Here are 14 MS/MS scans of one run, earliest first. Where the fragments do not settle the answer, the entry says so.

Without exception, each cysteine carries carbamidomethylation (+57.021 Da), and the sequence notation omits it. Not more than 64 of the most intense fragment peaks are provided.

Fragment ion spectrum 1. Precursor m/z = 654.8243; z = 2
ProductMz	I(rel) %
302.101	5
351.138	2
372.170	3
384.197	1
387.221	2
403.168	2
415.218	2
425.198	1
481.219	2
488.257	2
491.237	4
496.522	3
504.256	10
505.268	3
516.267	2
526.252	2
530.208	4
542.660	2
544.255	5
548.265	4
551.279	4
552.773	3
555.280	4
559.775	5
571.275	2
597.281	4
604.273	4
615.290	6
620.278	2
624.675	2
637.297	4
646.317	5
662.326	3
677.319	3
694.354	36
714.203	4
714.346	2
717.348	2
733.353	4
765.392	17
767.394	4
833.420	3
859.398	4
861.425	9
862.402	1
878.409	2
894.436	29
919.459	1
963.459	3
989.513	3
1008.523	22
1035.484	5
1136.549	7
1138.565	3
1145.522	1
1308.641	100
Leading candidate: TAELEAPNHAQK
Match confidence: 90%
Fragment assignments: [(1308.641, "precursor"), (694.354, "y6"), (894.436, "y8"), (765.392, "y7"), (504.256, "y9²⁺"), (1136.549, "y10"), (615.290, "b6"), (646.317, "precursor-NH3²⁺"), (559.775, "y10-H2O²⁺"), (544.255, "b5"), (597.281, "b6-H2O"), (677.319, "y6-NH3"), (963.459, "b9"), (989.513, "y9-H2O"), (372.170, "int ELE"), (415.218, "b4"), (526.252, "b5-H2O"), (387.221, "a4"), (1145.522, "b11-NH3")]

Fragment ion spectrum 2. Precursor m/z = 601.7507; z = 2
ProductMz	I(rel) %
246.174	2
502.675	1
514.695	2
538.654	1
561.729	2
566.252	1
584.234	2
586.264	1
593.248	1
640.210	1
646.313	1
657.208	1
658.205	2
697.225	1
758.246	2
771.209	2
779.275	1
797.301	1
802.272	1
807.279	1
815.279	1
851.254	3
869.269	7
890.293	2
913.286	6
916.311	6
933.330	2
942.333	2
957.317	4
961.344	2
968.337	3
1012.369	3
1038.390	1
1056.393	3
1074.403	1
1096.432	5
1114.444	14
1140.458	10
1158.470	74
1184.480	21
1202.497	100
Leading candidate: VVAMTETGDVK with an iron(III) ion in place of three protons (+52.911 Da); the site is not settled
Match confidence: 40%
Fragment assignments: [(1202.497, "precursor"), (916.311, "y8-NH3"), (957.317, "b9"), (1056.393, "b10"), (933.330, "y8"), (502.675, "y9²⁺"), (802.272, "y7"), (593.248, "precursor-NH3²⁺"), (1038.390, "b10-H2O")]

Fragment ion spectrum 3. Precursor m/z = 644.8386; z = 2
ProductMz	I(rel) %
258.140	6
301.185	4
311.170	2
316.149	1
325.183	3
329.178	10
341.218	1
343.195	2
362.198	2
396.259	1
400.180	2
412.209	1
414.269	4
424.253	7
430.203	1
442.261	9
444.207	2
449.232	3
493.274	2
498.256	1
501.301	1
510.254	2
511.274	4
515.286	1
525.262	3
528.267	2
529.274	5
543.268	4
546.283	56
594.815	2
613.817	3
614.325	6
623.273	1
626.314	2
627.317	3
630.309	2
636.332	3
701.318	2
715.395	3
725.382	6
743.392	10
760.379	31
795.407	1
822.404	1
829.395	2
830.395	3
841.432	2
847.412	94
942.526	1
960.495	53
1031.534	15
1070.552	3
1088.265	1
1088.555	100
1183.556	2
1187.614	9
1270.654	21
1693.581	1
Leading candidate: TVGALSDVPSNTK
Match confidence: 99%
Fragment assignments: [(1088.555, "y11"), (847.412, "y8"), (546.283, "y5"), (960.495, "y9"), (760.379, "y7"), (1031.534, "y10"), (329.178, "b4"), (743.392, "b8"), (1187.614, "y12"), (442.261, "b5"), (424.253, "b5-H2O"), (258.140, "b3"), (725.382, "b8-H2O"), (414.269, "a5"), (301.185, "a4"), (511.274, "b6-H2O"), (449.232, "y4"), (830.395, "y8-NH3"), (1070.552, "y11-H2O"), (636.332, "precursor-NH3²⁺"), (715.395, "a8"), (400.180, "int PSNT"), (362.198, "y3"), (626.314, "b7-H2O"), (528.267, "y5-H2O"), (829.395, "y8-H2O"), (311.170, "b4-H2O"), (316.149, "int LSD"), (341.218, "int VGAL")]

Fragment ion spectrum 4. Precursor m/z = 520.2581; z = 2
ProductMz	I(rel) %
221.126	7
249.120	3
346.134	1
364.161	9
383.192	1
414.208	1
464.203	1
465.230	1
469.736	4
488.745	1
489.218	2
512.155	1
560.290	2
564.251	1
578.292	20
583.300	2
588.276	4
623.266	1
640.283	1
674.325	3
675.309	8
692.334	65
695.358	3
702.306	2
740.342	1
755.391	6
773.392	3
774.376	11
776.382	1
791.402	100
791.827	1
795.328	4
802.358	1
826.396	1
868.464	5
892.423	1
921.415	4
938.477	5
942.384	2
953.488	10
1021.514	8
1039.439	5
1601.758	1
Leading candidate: TFVNTLCGK
Match confidence: 99%
Fragment assignments: [(791.402, "y7"), (692.334, "y6"), (578.292, "y5"), (774.376, "y7-NH3"), (364.161, "y3"), (675.309, "y6-NH3"), (221.126, "a2"), (938.477, "y8"), (469.736, "y8²⁺"), (249.120, "b2"), (674.325, "y6-H2O"), (773.392, "y7-H2O"), (560.290, "y5-H2O")]

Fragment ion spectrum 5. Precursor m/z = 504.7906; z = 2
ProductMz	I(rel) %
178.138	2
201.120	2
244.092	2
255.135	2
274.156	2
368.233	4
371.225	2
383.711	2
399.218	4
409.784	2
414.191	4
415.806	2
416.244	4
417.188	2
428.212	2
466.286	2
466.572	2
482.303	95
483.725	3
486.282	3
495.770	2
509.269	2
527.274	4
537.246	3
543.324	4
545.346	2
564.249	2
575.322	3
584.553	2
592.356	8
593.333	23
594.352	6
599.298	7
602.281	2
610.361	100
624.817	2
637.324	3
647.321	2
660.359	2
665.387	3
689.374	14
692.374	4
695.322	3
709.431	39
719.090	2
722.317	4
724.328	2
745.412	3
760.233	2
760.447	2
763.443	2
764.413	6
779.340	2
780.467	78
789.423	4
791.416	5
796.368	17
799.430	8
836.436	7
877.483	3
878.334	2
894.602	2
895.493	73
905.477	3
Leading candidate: LDAVQPLPR
Match confidence: 99%
Fragment assignments: [(610.361, "y5"), (482.303, "y4"), (780.467, "y7"), (895.493, "y8"), (709.431, "y6"), (593.333, "y5-NH3"), (414.191, "int DAVQ"), (399.218, "b4"), (527.274, "b5"), (368.233, "y3-NH3"), (877.483, "y8-H2O"), (201.120, "a2"), (371.225, "a4"), (509.269, "b5-H2O"), (763.443, "y7-NH3")]

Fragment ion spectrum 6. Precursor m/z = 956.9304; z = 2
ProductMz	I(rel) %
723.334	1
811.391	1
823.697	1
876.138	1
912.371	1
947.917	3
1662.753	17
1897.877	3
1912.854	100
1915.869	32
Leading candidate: YSPPLEEDDDAALNHAR
Match confidence: 35%
Fragment assignments: [(1662.753, "y15"), (947.917, "precursor-H2O²⁺")]

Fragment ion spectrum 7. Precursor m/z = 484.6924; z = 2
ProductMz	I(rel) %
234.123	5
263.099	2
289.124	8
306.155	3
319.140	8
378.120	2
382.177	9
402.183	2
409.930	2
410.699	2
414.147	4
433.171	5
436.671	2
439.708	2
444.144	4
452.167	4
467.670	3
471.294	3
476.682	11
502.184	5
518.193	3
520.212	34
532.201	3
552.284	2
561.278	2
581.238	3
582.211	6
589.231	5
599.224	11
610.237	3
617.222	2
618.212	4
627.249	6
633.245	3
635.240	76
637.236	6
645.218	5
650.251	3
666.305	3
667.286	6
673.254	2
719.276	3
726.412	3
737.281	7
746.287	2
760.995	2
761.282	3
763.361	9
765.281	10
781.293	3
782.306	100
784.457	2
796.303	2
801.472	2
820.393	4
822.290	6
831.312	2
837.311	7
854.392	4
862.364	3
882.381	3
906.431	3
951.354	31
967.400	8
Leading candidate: WFDSNYH
Match confidence: 95%
Fragment assignments: [(782.306, "y6"), (635.240, "y5"), (520.212, "y4"), (765.281, "y6-NH3"), (319.140, "y2"), (618.212, "y5-NH3"), (518.193, "b4-H2O"), (650.251, "b5"), (306.155, "a2"), (617.222, "y5-H2O"), (263.099, "int FD")]

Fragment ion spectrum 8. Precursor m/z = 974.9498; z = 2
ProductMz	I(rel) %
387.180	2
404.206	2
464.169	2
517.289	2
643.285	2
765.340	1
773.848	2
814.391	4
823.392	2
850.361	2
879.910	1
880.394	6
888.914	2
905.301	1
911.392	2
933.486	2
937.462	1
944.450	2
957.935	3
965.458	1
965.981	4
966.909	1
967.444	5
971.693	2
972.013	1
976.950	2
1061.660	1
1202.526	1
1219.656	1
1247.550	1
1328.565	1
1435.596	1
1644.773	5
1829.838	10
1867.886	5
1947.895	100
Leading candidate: FGKPVQEDDGETEIVNAT
Match confidence: 90%
Fragment assignments: [(1829.838, "b17"), (1644.773, "b15"), (814.391, "b15-NH3²⁺"), (404.206, "y4"), (643.285, "b12-H2O²⁺"), (517.289, "y5"), (387.180, "y4-NH3"), (879.910, "b16²⁺"), (1202.526, "b11")]

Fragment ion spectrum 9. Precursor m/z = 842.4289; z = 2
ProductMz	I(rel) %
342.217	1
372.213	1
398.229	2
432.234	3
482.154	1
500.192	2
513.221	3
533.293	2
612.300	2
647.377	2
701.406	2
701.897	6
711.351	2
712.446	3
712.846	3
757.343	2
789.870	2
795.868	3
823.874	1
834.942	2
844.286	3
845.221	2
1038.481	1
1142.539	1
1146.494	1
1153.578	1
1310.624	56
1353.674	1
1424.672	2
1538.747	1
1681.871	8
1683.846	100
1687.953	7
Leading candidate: IFLPADDEHLTTPSK
Match confidence: 65%
Fragment assignments: [(1310.624, "y12"), (533.293, "y5"), (1038.481, "b9"), (1353.674, "b12"), (1142.539, "y10")]

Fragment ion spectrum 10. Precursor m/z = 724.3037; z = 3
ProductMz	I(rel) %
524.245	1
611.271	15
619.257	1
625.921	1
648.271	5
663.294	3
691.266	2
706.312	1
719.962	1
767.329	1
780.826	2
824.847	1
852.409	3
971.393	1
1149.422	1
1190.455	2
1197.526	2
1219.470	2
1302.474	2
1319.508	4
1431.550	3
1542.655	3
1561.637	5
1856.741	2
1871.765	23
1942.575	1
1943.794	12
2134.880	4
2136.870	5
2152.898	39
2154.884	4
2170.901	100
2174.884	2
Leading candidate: EVAPGPEIQTDEQLSEYGR + an iron(III) ion in place of three protons (+52.911 Da) (site open)
Match confidence: 40%
Fragment assignments: [(2170.901, "precursor"), (1871.765, "y16"), (611.271, "y5"), (648.271, "y17³⁺"), (1319.508, "b12"), (663.294, "y11²⁺"), (852.409, "y7"), (1542.655, "b14-H2O"), (1302.474, "b12-NH3"), (1197.526, "y10"), (1190.455, "b11"), (524.245, "y4")]

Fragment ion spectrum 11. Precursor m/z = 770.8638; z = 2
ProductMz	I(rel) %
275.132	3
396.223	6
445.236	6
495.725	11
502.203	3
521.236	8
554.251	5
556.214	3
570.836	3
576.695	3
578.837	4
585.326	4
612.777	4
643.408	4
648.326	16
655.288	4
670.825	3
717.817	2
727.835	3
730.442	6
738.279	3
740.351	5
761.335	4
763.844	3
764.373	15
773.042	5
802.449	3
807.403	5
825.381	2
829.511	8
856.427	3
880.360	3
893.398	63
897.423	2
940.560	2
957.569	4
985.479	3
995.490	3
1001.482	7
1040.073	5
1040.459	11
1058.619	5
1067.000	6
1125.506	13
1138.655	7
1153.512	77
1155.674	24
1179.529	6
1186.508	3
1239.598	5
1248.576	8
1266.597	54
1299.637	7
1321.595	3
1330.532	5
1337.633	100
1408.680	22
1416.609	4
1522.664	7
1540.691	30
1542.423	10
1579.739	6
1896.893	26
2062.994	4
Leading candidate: SLHPDDVEPYLAAN
Match confidence: 70%
Fragment assignments: [(1337.633, "b12"), (1153.512, "b10"), (893.398, "b8"), (1266.597, "b11"), (1408.680, "b13"), (648.326, "y6"), (495.725, "b9²⁺"), (1248.576, "b11-H2O"), (1186.508, "y11-NH3"), (275.132, "y3")]

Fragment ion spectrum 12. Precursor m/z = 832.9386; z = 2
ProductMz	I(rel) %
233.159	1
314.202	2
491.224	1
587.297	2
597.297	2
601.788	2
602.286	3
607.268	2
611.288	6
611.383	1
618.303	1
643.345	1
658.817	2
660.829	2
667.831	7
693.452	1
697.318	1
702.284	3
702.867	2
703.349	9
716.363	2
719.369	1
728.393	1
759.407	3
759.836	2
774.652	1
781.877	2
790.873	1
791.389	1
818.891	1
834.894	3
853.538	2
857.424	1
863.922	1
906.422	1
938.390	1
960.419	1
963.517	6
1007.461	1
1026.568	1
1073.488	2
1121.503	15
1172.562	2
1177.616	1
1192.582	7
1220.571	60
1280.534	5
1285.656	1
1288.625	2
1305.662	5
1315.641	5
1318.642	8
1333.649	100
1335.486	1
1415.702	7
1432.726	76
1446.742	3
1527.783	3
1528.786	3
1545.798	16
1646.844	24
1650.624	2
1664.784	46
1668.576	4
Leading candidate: LFTDEGKDTNVIVLT
Match confidence: 99%
Fragment assignments: [(1333.649, "b12"), (1432.726, "b13"), (1220.571, "b11"), (1545.798, "b14"), (1121.503, "b10"), (1415.702, "b13-NH3"), (1192.582, "a11"), (1305.662, "a12"), (1315.641, "b12-H2O"), (1528.786, "b14-NH3"), (602.286, "b11-NH3²⁺"), (1527.783, "b14-H2O"), (314.202, "y3-H2O"), (601.788, "b11-H2O²⁺"), (658.817, "b12-NH3²⁺"), (702.867, "y13²⁺"), (791.389, "b7"), (233.159, "a2"), (1285.656, "y12-H2O"), (1007.461, "b9"), (906.422, "b8")]

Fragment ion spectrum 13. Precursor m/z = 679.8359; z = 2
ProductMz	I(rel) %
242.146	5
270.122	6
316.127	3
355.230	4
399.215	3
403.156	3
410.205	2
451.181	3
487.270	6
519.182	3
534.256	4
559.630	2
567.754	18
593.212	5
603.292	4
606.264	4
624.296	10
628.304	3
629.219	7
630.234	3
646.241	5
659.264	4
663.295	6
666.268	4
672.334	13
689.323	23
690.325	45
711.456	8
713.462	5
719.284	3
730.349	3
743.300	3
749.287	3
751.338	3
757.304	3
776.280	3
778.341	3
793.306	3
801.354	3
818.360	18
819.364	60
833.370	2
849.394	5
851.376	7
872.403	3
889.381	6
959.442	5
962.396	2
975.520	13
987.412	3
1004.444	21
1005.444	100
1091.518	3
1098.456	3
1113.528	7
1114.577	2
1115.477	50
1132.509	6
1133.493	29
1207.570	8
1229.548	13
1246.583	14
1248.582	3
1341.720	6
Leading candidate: ILQWESDFLAH
Match confidence: 99%
Fragment assignments: [(1115.477, "y9-NH3"), (689.323, "y6"), (1004.444, "y8"), (818.360, "y7"), (1132.509, "y9"), (487.270, "y4"), (355.230, "b3"), (872.403, "b7"), (1114.577, "b9-H2O")]

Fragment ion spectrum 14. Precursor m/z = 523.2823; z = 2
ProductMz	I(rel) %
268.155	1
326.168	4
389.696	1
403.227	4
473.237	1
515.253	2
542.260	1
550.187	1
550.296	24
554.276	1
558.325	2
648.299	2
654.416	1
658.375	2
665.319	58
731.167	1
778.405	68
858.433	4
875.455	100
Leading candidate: GLPLDFLDR
Match confidence: 99%
Fragment assignments: [(875.455, "y7"), (778.405, "y6"), (665.319, "y5"), (550.296, "y4"), (858.433, "y7-NH3"), (403.227, "y3"), (326.168, "int PLD"), (648.299, "y5-NH3"), (473.237, "int PLDF")]

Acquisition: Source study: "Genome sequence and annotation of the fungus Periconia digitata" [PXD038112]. Source species: Periconia digitata. The sample: strain: Y3 (CNCM I-4278); material: mycelium. The proteins were cleaved with trypsin. Note that the instrument was timsTOF Pro.